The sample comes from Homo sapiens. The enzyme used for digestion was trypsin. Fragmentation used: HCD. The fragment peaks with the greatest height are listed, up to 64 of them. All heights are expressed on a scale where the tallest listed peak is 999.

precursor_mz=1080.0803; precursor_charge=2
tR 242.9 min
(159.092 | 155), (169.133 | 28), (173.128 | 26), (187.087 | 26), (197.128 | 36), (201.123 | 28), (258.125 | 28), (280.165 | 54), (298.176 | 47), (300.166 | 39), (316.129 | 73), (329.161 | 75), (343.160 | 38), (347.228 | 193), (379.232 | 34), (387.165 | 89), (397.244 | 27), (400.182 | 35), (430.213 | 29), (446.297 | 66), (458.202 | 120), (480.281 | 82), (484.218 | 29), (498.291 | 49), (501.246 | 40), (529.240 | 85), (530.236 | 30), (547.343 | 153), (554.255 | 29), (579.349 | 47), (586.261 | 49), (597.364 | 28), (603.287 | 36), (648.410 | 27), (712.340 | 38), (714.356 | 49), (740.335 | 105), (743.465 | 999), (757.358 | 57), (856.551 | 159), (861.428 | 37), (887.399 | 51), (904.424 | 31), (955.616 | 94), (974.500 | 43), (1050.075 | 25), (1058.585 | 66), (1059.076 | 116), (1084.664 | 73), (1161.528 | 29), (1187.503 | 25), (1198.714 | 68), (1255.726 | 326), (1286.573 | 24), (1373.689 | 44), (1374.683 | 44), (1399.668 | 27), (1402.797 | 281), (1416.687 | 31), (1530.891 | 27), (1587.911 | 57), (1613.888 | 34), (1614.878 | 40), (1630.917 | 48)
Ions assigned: 159.09 immonium W, 169.13 internal-PV-CO, 173.13 internal-VT-CO, 197.13 internal-PV, 201.12 internal-VT, 258.13 internal-AW, 280.17 internal-PVT-H2O, 298.18 internal-PVT, 300.17 internal-AGK(carb), 316.13 internal-WE, 329.16 b3, 343.16 internal-NEV, 347.23 y3, 387.17 internal-AWE, 397.24 internal-PVTV, 400.18 internal-GNEV, 446.30 y4, 458.20 b4, 498.29 internal-PVTVT, 501.25 a5, 529.24 b5, 547.34 y5, 586.26 b6, 597.36 internal-PVTVTV, 740.34 b7-NH3, 743.47 y7, 757.36 b7, 856.55 y8, 887.40 b8-NH3, 904.42 b8, 955.62 y9, 1084.66 y10, 1187.50 b11-NH3, 1198.71 y11, 1255.73 y12, 1286.57 b12-NH3, 1399.67 b13-NH3, 1402.80 y13, 1416.69 b13, 1613.89 y15-NH3, 1614.88 y15-NH3 M+1, 1630.92 y15
Suggested sequence: AAWEAGK(carb)FGNEVIPVTVTVK 99%
Modifications: carbamylation on K7 | Elemental formula: C99H155N25O29 | Backbone bonds with an ion: 14 of 19 | Protein's organism: Homo sapiens | Residues the ladder does not order: A1-W3, P14-V15, T18-K20